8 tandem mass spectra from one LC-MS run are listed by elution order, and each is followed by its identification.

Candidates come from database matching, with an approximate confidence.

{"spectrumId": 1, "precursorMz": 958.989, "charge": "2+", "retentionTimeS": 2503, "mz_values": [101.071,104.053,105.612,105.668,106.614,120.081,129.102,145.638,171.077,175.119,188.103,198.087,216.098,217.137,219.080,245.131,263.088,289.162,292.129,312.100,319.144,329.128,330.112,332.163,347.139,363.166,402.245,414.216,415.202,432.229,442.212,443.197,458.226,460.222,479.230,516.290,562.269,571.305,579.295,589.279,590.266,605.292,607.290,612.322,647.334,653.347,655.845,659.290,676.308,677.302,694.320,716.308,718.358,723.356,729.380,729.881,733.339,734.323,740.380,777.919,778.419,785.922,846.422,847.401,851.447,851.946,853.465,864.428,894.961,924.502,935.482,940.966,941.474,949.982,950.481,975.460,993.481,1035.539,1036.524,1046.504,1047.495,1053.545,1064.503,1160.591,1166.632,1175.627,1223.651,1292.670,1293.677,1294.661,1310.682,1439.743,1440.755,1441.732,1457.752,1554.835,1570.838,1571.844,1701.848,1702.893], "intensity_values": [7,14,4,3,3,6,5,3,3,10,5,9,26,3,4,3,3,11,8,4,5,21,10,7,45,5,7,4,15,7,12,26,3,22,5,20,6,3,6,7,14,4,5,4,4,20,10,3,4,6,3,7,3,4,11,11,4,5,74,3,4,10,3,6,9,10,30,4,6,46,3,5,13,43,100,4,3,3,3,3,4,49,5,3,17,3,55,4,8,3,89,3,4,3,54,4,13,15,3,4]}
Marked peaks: 175.119 y1 | 289.162 y2 | 402.245 y3 | 516.290 y4 | 653.347 y5 | 740.380 y6 | 853.465 y7 | 924.502 y8 | 1053.545 y9 | 1166.632 y10 | 1223.651 y11 | 612.322 y11²⁺ | 1310.682 y12 | 655.845 y12²⁺ | 1457.752 y13 | 729.380 y13²⁺ | 1570.838 y14 | 785.922 y14²⁺ | 851.447 y15²⁺ | 894.961 y16²⁺ | 216.098 b2 | 347.139 b3 | 460.222 b4 | 607.290 b5 | 694.320 b6 | 864.428 b8 | 993.481 b9 | 1064.503 b10 | 723.356 y6-NH3 | 1035.539 y9-H2O | 1036.524 y9-NH3 | 1292.670 y12-H2O | 647.334 y12-NH3²⁺ | 1439.743 y13-H2O | 198.087 b2-H2O | 329.128 b3-H2O | 330.112 b3-NH3 | 442.212 b4-H2O | 443.197 b4-NH3 | 589.279 b5-H2O | 590.266 b5-NH3 | 676.308 b6-H2O | 677.302 b6-NH3 | 733.339 b7-H2O | 734.323 b7-NH3 | 846.422 b8-H2O | 847.401 b8-NH3 | 975.460 b9-H2O | 1046.504 b10-H2O | 101.071 a1 | 188.103 a2 | 319.144 a3 | 432.229 a4 | 579.295 a5 | 949.982 p-H2O²⁺ | 950.481 p-NH3²⁺ | 217.137 internal ML-CO | 219.080 internal SM | 245.131 internal ML | 292.129 internal FSG | 332.163 internal SML | 479.230 internal SMLF | 104.053 immonium M | 120.081 immonium F | 729.881 y13²⁺+i | 851.946 y15²⁺+i | 1440.755 y13-H2O+i | 1571.844 y14+i
Candidates:
1. QSMLFSGLEAISHNINR (0.99)
Molecular formula: C82H133N25O26S
Theoretical neutral mass: 1915.9574 Da
Cleavages seen: 16 of 16
Measured neutral mass: 1915.963 Da

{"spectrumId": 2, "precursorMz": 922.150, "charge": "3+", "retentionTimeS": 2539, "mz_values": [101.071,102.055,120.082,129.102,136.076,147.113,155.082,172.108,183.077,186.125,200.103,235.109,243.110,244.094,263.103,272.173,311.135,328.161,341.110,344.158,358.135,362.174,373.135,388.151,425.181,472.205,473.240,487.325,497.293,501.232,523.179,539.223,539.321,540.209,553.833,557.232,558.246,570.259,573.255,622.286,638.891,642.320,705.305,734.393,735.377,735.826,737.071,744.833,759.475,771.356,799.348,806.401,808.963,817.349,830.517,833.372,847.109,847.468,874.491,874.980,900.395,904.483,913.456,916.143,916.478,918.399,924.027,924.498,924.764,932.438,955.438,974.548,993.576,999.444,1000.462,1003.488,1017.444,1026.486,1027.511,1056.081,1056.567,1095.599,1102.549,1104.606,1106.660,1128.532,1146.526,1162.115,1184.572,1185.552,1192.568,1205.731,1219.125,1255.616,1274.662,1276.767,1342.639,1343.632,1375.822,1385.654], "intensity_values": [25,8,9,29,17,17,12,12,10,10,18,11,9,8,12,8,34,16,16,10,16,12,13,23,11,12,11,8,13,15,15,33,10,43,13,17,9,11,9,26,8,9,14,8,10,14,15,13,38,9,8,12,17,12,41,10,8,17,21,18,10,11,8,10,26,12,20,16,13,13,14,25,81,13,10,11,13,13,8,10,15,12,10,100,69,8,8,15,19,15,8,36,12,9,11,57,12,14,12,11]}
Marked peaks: 147.113 y1 | 487.325 y4 | 759.475 y7 | 830.517 y8 | 993.576 y9 | 497.293 y9²⁺ | 1106.660 y10 | 553.833 y10²⁺ | 1205.731 y11 | 1276.767 y12 | 638.891 y12²⁺ | 1375.822 y13 | 874.491 y16²⁺ | 924.027 y17²⁺ | 974.548 y18²⁺ | 1056.081 y19²⁺ | 1104.606 y20²⁺ | 1162.115 y21²⁺ | 1219.125 y22²⁺ | 200.103 b2 | 328.161 b3 | 557.232 b5 | 817.349 b7 | 918.399 b8 | 1146.526 b10 | 129.102 y1-H2O | 1095.599 y20-H2O²⁺ | 1274.662 y23-NH3²⁺ | 183.077 b2-NH3 | 311.135 b3-NH3 | 425.181 b4-NH3 | 539.223 b5-H2O | 540.209 b5-NH3 | 799.348 b7-H2O | 900.395 b8-H2O | 999.444 b9-H2O | 101.071 a1 | 172.108 a2 | 916.143 p-H2O³⁺ | 916.478 p-NH3³⁺ | 235.109 internal YA | 243.110 internal QN | 244.094 internal DQ | 358.135 internal QND | 362.174 internal PYT | 373.135 internal EDQ | 472.205 internal VEDQ | 102.055 immonium E | 136.076 immonium Y
Candidates:
1. QAQNDPYTVEDQVAVIYAGSKNLLK (0.99)
Molecular formula: C122H194N32O41
Theoretical neutral mass: 2763.4079 Da
Cleavages seen: 18 of 24
Measured neutral mass: 2763.428 Da

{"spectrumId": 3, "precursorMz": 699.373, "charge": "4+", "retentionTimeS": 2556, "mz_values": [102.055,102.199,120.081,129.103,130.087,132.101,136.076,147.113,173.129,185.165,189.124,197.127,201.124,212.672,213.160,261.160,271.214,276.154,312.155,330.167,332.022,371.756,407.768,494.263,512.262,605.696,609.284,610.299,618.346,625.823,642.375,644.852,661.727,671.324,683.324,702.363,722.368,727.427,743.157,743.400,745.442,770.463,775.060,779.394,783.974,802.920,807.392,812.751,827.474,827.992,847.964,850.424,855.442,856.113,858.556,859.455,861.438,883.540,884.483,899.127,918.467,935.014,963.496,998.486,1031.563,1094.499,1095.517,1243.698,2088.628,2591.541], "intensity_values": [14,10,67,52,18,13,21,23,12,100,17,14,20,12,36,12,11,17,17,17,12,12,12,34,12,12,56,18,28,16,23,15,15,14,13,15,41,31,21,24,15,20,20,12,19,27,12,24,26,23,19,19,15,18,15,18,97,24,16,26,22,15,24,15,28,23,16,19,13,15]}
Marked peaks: 147.113 y1 | 276.154 y2 | 494.263 y4 | 609.284 y5 | 722.368 y6 | 850.424 y7 | 1094.499 y9 | 861.438 y22³⁺ | 899.127 y23³⁺ | 213.160 b2 | 859.455 b7 | 1243.698 b11 | 129.103 y1-H2O | 130.087 y1-NH3 | 185.165 a2 | 102.055 immonium E | 120.081 immonium F
Candidates:
1. VLFIDRDGTIIKETVDEQIDAFEK (0.90)
Molecular formula: C125H200N30O42
Theoretical neutral mass: 2793.4436 Da
Cleavages seen: 11 of 23
Measured neutral mass: 2793.463 Da

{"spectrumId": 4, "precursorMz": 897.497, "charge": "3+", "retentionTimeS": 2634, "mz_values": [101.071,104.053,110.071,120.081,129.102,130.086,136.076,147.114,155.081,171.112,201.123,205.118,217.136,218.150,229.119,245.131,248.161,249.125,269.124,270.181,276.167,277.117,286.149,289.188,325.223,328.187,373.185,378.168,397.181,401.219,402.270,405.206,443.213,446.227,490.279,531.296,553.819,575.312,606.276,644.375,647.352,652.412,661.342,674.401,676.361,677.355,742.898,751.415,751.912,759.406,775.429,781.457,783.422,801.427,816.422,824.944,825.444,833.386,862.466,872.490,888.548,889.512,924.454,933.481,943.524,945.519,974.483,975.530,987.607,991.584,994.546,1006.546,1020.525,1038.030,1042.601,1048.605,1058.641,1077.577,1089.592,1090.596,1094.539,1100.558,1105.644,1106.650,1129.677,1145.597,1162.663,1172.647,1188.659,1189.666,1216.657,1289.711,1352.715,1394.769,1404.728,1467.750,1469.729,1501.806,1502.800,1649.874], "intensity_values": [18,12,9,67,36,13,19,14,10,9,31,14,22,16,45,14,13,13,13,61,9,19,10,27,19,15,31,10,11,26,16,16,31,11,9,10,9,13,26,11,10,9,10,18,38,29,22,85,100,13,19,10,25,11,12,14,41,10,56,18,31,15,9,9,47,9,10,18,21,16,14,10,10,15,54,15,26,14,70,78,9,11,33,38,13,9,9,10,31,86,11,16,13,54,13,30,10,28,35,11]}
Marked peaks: 147.114 y1 | 218.150 y2 | 289.188 y3 | 402.270 y4 | 652.412 y6 | 781.457 y7 | 991.584 y9 | 1048.605 y10 | 1105.644 y11 | 1501.806 y15 | 751.415 y15²⁺ | 824.944 y16²⁺ | 1172.647 y23²⁺ | 531.296 b5 | 644.375 b6 | 759.406 b7 | 872.490 b8 | 943.524 b9 | 1042.601 b10 | 1189.666 b11 | 129.102 y1-H2O | 130.086 y1-NH3 | 201.123 y2-NH3 | 1216.657 y12-NH3 | 742.898 y15-NH3²⁺ | 816.422 y16-NH3²⁺ | 269.124 internal PGN | 397.181 internal PGNQ | 401.219 internal VFPG | 101.071 immonium Q | 104.053 immonium M | 110.071 immonium H | 120.081 immonium F | 751.912 y15²⁺+i | 1106.650 y11+i | 1502.800 y15+i
Candidates:
1. KMSALLDLAVFPGNQGGPLEHIIAAK (0.99)
Molecular formula: C122H200N32O34S
Theoretical neutral mass: 2689.4625 Da
Cleavages seen: 17 of 25
Measured neutral mass: 2689.469 Da
Further peaks fit a co-eluting peptide: DLVDYVNLSVTGIETR [z=2] - 229.119 b2 | 276.167 y2 | 328.187 b3 | 405.206 y3 | 443.213 b4 | 575.312 y5 | 606.276 b5 | 676.361 y6 | 775.429 y7 | 862.466 y8 | 1089.592 y10 | 1188.659 y11

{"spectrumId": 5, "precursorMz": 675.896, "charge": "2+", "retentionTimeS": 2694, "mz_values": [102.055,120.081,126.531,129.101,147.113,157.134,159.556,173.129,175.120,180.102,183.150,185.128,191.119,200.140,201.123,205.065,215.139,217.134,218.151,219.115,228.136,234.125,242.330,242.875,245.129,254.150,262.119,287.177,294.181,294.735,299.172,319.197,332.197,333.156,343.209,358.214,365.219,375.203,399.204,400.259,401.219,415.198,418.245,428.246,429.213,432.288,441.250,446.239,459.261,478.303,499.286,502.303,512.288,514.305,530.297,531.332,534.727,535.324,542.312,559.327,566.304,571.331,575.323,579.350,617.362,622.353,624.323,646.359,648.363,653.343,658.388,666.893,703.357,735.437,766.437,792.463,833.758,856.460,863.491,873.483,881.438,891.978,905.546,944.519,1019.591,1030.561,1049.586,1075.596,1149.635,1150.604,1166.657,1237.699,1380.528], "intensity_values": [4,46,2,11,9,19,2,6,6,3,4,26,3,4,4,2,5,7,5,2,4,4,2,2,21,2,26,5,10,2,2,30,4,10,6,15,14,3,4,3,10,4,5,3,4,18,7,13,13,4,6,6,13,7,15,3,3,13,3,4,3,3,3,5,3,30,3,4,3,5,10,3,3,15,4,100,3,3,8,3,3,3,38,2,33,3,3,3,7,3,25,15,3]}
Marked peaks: 147.113 y1 | 294.181 y2 | 365.219 y3 | 478.303 y4 | 535.324 y5 | 622.353 y6 | 735.437 y7 | 792.463 y8 | 905.546 y9 | 1019.591 y10 | 1166.657 y11 | 1237.699 y12 | 185.128 b2 | 332.197 b3 | 446.239 b4 | 559.327 b5 | 873.483 b9 | 129.101 y1-H2O | 1149.635 y11-NH3 | 575.323 y11-NH3²⁺ | 429.213 b4-NH3 | 856.460 b9-NH3 | 157.134 a2 | 418.245 a4 | 531.332 a5 | 666.893 p-H2O²⁺ | 173.129 internal LS-CO | 200.140 internal NL-CO | 201.123 internal LS | 228.136 internal NL | 234.125 internal FN-CO | 262.119 internal FN | 333.156 internal AFN | 375.203 internal FNL | 120.081 immonium F
Candidates:
1. IAFNLGLSGLAFK (0.99)
Molecular formula: C65H103N15O16
Theoretical neutral mass: 1349.7707 Da
Cleavages seen: 12 of 12
Measured neutral mass: 1349.777 Da

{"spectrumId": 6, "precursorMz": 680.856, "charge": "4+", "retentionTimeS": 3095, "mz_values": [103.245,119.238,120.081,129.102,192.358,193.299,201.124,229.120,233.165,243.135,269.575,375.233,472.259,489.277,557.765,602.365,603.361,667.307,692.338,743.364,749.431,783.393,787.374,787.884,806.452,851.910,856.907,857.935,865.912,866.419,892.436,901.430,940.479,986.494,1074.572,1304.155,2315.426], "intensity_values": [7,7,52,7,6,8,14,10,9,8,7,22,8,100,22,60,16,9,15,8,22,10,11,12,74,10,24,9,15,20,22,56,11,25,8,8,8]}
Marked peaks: 375.233 y3 | 489.277 y4 | 602.365 y5 | 749.431 y6 | 806.452 y7 | 229.120 b2 | 865.912 b16²⁺ | 901.430 b17²⁺ | 986.494 b19²⁺ | 472.259 y4-NH3 | 783.393 b7-H2O | 692.338 b13-H2O²⁺ | 856.907 b16-H2O²⁺ | 892.436 b17-H2O²⁺ | 201.124 a2 | 243.135 internal LE | 120.081 immonium F | 866.419 b16²⁺+i
Candidates:
1. EVLESDKASAFHSLSEALGFINSLR (0.90)
Molecular formula: C120H190N32O40
Theoretical neutral mass: 2719.3817 Da
Cleavages seen: 8 of 24
Measured neutral mass: 2719.395 Da

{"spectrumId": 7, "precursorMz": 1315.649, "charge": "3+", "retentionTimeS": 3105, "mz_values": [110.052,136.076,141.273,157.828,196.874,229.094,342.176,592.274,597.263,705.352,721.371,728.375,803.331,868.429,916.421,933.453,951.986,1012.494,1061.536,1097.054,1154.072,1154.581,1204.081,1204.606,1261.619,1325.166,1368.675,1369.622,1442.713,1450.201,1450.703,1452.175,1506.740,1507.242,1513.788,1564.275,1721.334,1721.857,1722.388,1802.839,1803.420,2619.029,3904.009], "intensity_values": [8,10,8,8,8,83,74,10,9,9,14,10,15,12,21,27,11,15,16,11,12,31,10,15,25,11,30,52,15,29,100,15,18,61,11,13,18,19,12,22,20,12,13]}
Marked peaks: 721.371 y7 | 868.429 y8 | 1442.713 y13 | 1061.536 y19²⁺ | 1097.054 y20²⁺ | 1154.072 y21²⁺ | 1325.166 y24²⁺ | 1368.675 y25²⁺ | 1450.201 y26²⁺ | 1506.740 y27²⁺ | 229.094 b2 | 342.176 b3 | 592.274 b5 | 933.453 b8 | 803.331 b7-NH3 | 916.421 b8-NH3 | 136.076 immonium Y | 1154.581 y21²⁺+i | 1507.242 y27²⁺+i
Candidates:
1. NNIYSNNLIYSQDVNAGYLQFAQGFNKFSASLGMR (0.90)
Molecular formula: C176H262N48O54S
Theoretical neutral mass: 3943.8952 Da
Cleavages seen: 13 of 34
Measured neutral mass: 3943.925 Da

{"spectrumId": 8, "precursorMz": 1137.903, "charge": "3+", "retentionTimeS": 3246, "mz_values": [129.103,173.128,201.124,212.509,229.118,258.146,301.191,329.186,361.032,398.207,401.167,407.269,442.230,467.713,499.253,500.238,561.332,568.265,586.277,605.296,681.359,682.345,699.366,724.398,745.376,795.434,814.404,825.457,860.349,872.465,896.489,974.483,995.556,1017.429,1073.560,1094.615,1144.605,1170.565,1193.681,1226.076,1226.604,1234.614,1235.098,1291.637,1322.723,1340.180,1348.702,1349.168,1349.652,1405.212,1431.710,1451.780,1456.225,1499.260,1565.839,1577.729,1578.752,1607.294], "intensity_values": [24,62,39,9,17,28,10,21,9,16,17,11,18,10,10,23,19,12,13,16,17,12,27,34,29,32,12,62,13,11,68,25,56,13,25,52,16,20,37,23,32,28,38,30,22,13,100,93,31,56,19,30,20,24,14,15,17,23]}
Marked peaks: 561.332 y5 | 724.398 y6 | 795.434 y7 | 896.489 y8 | 995.556 y9 | 1094.615 y10 | 1193.681 y11 | 1322.723 y12 | 1451.780 y13 | 1170.565 y21²⁺ | 1234.614 y22²⁺ | 201.124 b2 | 258.146 b3 | 329.186 b4 | 129.103 y1-H2O | 1226.076 y22-NH3²⁺ | 398.207 b5-H2O | 586.277 b7-H2O | 699.366 b8-H2O | 814.404 b9-NH3 | 173.128 a2 | 229.118 internal EV
Candidates:
1. TVGASSTINLQMEEDAEALEEVVVTAYGTQKK (0.90)
Molecular formula: C145H239N37O55S
Theoretical neutral mass: 3410.6763 Da
Cleavages seen: 14 of 31
Measured neutral mass: 3410.687 Da

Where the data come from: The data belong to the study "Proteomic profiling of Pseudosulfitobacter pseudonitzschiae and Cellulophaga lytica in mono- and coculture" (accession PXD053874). Species listed for the study: Cellulophaga lytica and Pseudosulfitobacter pseudonitzschiae. Sample details: material: cells from agar colonies; medium: RMAR agar (1.2% agar). enzyme=trypsin. Fragment spectra were generated by HCD and measured on Orbitrap Exploris 480.